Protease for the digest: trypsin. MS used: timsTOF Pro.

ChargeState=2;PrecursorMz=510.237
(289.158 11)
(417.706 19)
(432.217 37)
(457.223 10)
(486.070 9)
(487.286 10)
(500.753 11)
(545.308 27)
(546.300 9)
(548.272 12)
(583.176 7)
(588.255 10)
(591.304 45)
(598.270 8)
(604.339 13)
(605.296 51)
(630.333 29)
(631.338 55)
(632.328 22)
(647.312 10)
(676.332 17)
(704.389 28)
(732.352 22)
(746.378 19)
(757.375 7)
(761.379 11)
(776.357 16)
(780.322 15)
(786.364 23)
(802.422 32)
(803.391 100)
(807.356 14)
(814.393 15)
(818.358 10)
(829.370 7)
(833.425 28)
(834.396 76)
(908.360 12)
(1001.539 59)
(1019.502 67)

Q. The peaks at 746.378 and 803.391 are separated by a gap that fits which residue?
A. It works out to 57.013, which fits glycine (G) (residue mass 57.021).

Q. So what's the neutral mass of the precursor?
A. Applying (m/z − 1.00728) × 2 yields 1018.459 Da.

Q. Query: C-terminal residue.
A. Arginine, written R.

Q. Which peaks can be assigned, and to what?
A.
432.217,y_4
545.308,y_5
588.255,b_6
632.328,y_6
746.378,y_7
786.364,y_8-NH3
803.391,y_8

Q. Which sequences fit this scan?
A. SEGNSIDAAR
Confidence: 99%

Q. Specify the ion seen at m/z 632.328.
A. m/z 632.328 = y_6; the last 6 residues (SIDAAR), charge 1+.